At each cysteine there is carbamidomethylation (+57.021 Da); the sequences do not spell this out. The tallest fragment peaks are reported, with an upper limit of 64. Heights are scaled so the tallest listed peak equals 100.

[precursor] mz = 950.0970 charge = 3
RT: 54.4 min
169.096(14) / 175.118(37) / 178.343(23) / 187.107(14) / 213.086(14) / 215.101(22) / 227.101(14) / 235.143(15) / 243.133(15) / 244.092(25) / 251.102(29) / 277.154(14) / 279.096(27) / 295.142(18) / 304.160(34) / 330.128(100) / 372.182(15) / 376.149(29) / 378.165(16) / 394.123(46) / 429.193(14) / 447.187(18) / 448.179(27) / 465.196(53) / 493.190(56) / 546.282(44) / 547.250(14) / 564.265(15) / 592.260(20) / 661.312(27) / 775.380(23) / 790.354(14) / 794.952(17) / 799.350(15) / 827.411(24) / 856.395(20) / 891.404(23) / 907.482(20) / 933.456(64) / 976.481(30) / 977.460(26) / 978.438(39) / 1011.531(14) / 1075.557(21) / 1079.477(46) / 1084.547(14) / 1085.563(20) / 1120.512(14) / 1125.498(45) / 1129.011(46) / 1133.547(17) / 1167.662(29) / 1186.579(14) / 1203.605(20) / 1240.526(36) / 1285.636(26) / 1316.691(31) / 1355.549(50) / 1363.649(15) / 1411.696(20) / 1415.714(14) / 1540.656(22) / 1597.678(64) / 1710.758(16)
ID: VDDYVVGFNELGGKDDFSTEDLEER
ID confidence: secure
Mods: none
Elemental formula: C123H182N30O48
Monoisotopic mass: 2847.2723 Da
Bonds covered: 18 of 24
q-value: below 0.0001
Ion assignments: 330.128: b3 | 1597.678: y14 | 493.190: b4 | 465.196: a4 | 1355.549: y11 | 394.123: internal-DDY | 1079.477: y19^2+ | 1129.011: y20^2+ | 1125.498: y9 | 546.282: y4 | 978.438: y8 | 175.118: y1 | 1240.526: y10 | 304.160: y2 | 251.102: internal-DY-CO | 448.179: internal-GFNE | 279.096: internal-DY | 661.312: y5 | 244.092: internal-NE | 891.404: y7 | 215.101: b2 | 1540.656: y13 | 592.260: b5 | 1710.758: y15 | 378.165: internal-DYV | 243.133: internal-EL | 564.265: a5 | 799.350: y14^2+ | 187.107: a2 | 790.354: y6

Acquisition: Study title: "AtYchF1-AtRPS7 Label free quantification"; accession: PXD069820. This sample is of Arabidopsis thaliana origin. Sample details: material: whole seedlings; time: 11 days old. The sample was digested using trypsin. Recorded with HCD fragmentation (instrument: Orbitrap Fusion Lumos).